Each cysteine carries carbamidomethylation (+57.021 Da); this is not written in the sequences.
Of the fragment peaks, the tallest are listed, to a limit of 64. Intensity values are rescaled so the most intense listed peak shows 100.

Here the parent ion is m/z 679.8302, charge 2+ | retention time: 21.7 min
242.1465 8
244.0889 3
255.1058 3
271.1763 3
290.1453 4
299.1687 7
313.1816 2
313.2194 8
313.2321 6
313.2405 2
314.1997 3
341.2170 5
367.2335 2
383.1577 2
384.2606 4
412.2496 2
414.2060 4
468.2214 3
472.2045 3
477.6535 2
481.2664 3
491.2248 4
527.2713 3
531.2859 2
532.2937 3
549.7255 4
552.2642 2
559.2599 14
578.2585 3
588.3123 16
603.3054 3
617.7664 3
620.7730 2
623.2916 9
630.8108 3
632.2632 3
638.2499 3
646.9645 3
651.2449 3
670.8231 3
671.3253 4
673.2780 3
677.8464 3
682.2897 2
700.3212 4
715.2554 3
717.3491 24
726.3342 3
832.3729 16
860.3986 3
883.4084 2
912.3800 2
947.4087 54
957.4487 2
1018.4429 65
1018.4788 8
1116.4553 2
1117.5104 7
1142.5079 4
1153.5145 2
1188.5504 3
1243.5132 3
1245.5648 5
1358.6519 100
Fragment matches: y2 +DR at 290.1453, y4 +QI at 531.2859, y5 +G at 588.3123, y6 +E at 717.3491, y7 +D at 832.3729, y8 +D at 947.4087, y9 +A at 1018.4429, y10 +V at 1117.5104, y10^2+ at 559.2599, y11 +A at 1188.5504, y12 +G at 1245.5648, y12^2+ at 623.2916, b3 +IGA at 242.1465, b4 +V at 341.2170, b5 +A at 412.2496, y6-NH3 at 700.3212, a5 at 384.2606, precursor-H2O^2+ at 670.8231, precursor-NH3^2+ at 671.3253, precursor at 1358.6519, int GQI at 299.1687
Peptide call: IGAVADDEGQIDR (confidence 0.99)
PTMs: none
Formula: C55H91N17O23
Mass error: -1.1 ppm
Intensity explained: 72%
Bonds covered: 10 of 12
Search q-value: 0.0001
Protein match: Alanine racemase (CCNA_03204, A0A0H3CCM6)
Position in protein: 112-124
Species: Caulobacter vibrioides
Stretches of unproven order: Q10-I11, D12-R13

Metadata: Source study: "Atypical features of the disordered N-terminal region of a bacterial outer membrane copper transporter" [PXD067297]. Origin (species): Caulobacter vibrioides NA1000. Recorded for this sample: strain: NA1000; medium: PYE. enzyme=trypsin. Measured on timsTOF Pro.